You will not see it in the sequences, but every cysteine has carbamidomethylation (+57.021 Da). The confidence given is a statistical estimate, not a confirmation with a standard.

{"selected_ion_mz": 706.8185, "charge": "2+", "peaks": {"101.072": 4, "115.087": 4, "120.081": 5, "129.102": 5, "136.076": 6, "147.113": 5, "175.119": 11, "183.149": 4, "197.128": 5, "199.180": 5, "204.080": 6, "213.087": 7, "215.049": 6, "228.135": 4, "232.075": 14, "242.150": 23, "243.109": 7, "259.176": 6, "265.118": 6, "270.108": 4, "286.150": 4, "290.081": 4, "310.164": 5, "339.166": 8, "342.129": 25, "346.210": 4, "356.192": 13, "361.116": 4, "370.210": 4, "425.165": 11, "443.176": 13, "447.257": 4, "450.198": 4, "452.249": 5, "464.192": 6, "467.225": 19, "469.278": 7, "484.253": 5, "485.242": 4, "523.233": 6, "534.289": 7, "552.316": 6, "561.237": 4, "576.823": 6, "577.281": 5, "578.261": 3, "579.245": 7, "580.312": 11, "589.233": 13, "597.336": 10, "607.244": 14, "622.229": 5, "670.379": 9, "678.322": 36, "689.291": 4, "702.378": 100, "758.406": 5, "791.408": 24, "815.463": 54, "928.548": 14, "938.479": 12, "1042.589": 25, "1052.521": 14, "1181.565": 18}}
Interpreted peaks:
mz,ion
120.081,immonium F
175.119,y(1)+
204.080,a(2)+
232.075,b(2)+
286.150,y(2)-H2O+
361.116,b(3)+
464.192,y(3)+
577.281,y(4)+
622.229,b(5)+
678.322,y(5)+
791.408,y(6)+
938.479,y(7)+
1052.521,y(8)+
1181.565,y(9)+
Putative peptide: ACENFITLCER, 99%
Modifications: only the fixed ones
Chemical formula: C58H93N17O20S2
Monoisotopic mass: 1411.6224 Da
Error: +0.0 ppm
Backbone bonds with an ion: 8 of 10
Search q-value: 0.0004

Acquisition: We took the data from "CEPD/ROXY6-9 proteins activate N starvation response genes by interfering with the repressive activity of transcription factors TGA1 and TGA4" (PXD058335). Organism of origin: Arabidopsis thaliana. Experimental condition: strain: Col-0; material: root; treatment: biotin 150 µM, 1 h; extract: streptavidin pull-down of biotinylated proteins. Proteins were digested with trypsin. Spectrometer: Q Exactive HF. Where isotope peaks gave a fragment's charge, it was converted to its singly charged m/z.